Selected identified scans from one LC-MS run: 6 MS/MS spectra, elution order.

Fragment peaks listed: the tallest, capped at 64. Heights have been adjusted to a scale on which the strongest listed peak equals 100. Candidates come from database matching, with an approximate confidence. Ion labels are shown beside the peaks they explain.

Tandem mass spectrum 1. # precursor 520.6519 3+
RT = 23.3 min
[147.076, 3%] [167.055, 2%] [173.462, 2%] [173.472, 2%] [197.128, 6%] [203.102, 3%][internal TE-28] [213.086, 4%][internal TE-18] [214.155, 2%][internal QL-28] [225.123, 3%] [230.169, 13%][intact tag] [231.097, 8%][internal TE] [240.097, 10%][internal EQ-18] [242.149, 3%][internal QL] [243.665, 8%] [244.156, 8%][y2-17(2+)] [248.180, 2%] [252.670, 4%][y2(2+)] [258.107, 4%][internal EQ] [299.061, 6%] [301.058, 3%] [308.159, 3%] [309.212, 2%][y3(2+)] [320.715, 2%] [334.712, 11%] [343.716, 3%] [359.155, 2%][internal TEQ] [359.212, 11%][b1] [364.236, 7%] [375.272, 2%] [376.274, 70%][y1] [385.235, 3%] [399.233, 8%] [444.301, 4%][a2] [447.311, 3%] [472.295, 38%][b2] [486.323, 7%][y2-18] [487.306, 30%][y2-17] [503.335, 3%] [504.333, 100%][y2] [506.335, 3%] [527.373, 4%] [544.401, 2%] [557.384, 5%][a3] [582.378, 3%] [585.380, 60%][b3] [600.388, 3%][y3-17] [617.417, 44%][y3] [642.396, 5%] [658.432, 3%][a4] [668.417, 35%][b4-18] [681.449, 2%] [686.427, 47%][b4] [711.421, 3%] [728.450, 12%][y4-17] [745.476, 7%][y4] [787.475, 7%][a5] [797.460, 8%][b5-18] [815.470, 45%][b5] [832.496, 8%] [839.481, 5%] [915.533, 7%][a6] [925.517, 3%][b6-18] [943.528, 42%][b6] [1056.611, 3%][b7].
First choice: (tmt)-ELLTEQLQK(tmt) (prob. 0.99)

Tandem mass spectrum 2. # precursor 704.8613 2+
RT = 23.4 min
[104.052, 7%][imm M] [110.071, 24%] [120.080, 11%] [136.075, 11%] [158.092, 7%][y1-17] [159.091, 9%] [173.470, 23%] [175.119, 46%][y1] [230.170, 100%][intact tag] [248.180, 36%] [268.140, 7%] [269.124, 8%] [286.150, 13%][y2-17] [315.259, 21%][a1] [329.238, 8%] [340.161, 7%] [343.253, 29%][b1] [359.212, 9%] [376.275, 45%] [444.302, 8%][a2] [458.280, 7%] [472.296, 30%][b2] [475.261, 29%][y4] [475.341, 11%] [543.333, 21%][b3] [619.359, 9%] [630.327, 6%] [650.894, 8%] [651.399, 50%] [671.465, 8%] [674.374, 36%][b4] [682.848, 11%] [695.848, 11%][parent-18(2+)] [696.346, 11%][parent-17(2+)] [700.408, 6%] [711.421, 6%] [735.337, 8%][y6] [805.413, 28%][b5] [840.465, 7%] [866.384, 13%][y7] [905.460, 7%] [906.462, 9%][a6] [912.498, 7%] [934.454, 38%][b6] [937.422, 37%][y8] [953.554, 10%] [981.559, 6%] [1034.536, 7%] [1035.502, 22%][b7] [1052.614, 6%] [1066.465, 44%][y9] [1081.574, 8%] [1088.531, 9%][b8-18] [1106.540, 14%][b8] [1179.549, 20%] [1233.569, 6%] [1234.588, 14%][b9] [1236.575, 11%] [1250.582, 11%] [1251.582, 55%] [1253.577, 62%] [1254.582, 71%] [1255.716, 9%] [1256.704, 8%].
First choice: (tmt)-LEAMMETAQR (prob. 0.99)

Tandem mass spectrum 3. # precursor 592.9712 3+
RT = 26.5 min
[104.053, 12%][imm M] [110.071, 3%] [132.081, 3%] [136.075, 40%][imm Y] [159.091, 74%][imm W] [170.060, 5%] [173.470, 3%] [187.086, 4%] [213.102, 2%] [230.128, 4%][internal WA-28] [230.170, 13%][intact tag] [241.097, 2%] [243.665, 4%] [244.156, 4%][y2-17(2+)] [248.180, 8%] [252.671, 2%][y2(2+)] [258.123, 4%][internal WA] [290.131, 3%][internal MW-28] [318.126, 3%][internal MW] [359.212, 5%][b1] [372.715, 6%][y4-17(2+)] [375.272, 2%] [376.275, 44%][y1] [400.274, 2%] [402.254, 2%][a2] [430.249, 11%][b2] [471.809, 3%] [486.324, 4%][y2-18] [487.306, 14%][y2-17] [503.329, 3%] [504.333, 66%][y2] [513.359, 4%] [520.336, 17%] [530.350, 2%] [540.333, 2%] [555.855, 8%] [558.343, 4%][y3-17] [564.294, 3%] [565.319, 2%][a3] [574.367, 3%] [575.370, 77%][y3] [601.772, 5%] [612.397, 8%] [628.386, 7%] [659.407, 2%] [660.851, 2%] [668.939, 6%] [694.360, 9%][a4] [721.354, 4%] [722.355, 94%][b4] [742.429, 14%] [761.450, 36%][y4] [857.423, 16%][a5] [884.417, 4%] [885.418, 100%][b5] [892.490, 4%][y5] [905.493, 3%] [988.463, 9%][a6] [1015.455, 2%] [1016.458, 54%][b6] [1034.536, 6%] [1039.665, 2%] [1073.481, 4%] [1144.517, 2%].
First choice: (tmt)-EAYEYMWAQK(tmt) (prob. 0.99)

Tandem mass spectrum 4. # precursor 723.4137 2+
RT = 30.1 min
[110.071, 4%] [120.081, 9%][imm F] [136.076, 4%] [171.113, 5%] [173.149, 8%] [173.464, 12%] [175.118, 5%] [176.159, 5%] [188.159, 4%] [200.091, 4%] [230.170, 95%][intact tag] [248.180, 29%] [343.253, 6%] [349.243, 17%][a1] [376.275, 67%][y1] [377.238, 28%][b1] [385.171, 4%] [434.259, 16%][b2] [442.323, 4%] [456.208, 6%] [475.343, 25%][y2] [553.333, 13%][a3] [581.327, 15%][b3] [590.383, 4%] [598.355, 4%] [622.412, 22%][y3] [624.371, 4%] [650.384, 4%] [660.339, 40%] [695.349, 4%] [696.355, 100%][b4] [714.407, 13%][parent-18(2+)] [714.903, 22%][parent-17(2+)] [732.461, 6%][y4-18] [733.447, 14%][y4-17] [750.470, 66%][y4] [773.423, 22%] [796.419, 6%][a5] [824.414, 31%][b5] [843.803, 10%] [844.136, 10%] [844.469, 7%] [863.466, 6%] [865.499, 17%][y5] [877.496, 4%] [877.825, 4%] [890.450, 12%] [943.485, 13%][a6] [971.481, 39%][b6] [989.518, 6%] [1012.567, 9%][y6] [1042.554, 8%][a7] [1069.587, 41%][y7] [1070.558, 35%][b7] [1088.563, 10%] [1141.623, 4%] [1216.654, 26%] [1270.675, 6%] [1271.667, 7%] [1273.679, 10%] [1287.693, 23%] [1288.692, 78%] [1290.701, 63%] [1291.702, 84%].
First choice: (tmt)-FGFDQFVK(tmt) (prob. 0.99)

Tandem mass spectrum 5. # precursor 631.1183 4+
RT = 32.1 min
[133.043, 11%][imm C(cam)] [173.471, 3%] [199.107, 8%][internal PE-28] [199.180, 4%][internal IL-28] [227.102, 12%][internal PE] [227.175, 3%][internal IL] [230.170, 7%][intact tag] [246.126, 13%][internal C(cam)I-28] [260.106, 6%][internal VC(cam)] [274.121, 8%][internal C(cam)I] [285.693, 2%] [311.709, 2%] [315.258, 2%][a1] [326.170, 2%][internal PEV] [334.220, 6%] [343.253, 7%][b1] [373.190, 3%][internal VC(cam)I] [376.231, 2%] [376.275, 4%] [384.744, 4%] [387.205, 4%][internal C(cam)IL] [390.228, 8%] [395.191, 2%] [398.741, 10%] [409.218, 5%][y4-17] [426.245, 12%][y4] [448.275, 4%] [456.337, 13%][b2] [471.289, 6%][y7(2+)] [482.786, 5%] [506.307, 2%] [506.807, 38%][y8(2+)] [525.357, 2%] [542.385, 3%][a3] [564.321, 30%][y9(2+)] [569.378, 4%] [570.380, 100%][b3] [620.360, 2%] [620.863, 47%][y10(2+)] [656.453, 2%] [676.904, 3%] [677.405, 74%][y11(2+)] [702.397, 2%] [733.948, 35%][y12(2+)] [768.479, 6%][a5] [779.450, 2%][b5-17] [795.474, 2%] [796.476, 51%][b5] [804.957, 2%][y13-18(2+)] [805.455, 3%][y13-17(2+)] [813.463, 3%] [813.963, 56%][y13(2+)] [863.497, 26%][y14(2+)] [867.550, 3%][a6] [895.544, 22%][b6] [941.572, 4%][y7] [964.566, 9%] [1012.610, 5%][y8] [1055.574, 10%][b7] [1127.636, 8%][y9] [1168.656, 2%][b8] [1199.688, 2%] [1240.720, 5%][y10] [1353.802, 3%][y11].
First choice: (tmt)-ILNPEVC(cam)ILLDAGTK(tmt)PGPR (prob. 0.99)

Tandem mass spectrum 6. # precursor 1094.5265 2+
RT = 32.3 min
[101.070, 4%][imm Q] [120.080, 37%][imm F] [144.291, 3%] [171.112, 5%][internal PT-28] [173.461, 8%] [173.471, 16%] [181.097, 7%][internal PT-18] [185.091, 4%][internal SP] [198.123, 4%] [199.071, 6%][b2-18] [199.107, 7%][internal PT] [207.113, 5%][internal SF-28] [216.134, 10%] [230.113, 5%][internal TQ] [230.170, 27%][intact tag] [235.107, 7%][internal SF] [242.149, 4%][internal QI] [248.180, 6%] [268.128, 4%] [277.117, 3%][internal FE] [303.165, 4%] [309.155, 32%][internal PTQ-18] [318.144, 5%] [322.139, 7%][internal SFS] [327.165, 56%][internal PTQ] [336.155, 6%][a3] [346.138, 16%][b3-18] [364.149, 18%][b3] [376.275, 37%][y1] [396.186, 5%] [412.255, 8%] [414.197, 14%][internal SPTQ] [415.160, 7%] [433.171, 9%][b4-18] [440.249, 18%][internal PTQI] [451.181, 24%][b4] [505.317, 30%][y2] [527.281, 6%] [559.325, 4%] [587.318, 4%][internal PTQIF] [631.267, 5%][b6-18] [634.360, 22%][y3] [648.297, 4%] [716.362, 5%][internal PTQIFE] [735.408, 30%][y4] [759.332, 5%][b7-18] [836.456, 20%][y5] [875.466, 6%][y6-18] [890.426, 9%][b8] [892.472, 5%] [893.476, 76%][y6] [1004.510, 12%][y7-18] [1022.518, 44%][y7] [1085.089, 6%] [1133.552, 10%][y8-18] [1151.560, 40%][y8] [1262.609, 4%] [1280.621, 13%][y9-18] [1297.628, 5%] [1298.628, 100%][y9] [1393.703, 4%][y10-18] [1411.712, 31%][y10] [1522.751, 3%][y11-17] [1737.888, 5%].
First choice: (ac)-SSFSPTQIFEEGTTEEK(tmt) (prob. 0.99)

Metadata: The sample originates from Thermochaetoides thermophila. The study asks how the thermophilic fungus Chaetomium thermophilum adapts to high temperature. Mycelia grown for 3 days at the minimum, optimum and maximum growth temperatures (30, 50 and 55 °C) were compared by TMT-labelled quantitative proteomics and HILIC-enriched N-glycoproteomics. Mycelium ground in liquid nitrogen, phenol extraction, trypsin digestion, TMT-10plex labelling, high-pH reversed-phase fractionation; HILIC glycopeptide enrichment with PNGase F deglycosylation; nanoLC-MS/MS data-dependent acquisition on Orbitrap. Conditions of this sample: strain: CGMCC 3.17990; material: mycelium; medium: CCM medium; time: 3 days growth; temperature: 30, 50 and 55 °C mixed in one TMT set; fraction: 1. Cleaved with trypsin. Note that the data were acquired on Q Exactive Plus with HCD fragmentation.